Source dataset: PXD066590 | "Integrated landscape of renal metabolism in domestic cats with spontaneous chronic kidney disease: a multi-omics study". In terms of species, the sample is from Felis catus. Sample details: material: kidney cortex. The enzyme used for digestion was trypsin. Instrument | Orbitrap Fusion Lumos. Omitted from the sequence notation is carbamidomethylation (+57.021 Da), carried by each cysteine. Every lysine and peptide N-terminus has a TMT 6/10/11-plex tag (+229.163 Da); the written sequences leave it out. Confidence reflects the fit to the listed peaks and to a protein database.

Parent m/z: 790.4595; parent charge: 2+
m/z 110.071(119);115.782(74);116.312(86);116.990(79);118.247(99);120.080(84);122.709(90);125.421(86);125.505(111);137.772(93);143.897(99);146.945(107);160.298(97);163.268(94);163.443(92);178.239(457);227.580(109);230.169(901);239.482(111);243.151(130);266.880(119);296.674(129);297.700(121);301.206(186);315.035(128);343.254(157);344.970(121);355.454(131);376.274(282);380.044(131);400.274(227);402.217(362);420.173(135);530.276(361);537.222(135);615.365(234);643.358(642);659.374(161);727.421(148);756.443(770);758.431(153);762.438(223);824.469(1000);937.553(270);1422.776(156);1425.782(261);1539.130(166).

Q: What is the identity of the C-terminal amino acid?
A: Lysine (K)

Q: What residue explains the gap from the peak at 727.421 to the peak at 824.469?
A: Spacing 97.048 -> proline (P), residue mass 97.053.

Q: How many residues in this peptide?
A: 10 residues.

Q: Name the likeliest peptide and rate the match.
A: GDQLLPYSTK 99%

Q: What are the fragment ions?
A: 376.274 -> y1; 727.421 -> y4; 824.469 -> y5; 937.553 -> y6; 402.217 -> b2; 530.276 -> b3; 643.358 -> b4; 756.443 -> b5; 615.365 -> a4; 230.169 -> intact tag

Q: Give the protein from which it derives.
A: Transmembrane protein 43 (TMEM43, A0ABI7XBY5), residues 269 to 278.